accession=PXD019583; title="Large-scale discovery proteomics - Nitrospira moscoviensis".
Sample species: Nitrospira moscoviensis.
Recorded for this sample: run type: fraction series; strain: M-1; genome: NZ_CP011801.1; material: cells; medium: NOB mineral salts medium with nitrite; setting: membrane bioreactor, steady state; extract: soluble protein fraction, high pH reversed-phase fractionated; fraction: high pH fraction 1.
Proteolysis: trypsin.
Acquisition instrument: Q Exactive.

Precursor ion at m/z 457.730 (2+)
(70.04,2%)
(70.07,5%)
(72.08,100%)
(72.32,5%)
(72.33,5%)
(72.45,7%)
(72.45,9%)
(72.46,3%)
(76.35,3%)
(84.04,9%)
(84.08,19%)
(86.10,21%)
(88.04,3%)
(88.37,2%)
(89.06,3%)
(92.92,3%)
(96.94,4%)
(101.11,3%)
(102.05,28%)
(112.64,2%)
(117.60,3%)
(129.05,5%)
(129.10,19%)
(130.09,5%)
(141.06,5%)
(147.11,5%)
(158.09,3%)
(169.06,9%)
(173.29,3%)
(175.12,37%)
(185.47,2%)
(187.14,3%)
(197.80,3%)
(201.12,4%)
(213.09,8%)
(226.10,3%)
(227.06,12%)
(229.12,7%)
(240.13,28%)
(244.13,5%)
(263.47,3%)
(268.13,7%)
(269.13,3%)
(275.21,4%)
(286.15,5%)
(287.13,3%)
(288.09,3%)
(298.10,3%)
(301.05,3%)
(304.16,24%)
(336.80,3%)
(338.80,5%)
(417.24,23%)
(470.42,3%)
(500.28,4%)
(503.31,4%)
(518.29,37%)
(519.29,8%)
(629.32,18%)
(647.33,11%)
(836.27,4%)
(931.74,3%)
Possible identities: {"[-17.0265]-QGVETLER": "99%"}
Modifications: cyclisation to pyroglutamate on the N-terminus; Molecular formula: C38H63N11O15; Theoretical neutral mass: 913.4505 Da; Explained intensity: 66%; Cleavages seen: 6 of 7; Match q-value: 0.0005; Source protein: Ribonuclease G (rng, A0A0K2G8M1); Residues: 471-478; Neutral mass: 913.445 Da; Order not shown by the fragments: Q1-G2
Peak annotations:
imm V 72.08
a1 84.04
imm L/I 86.10
imm E 102.05
a2 141.06
y1-NH3 158.09
b2 169.06
y1 175.12
VE-CO internal 201.12
VE internal 229.12
a3 240.13
b3 268.13
y2-H2O 286.15
y2-NH3 287.13
y2 304.16
y3 417.24
y4-H2O 500.28
y4 518.29
y5-H2O 629.32
y5 647.33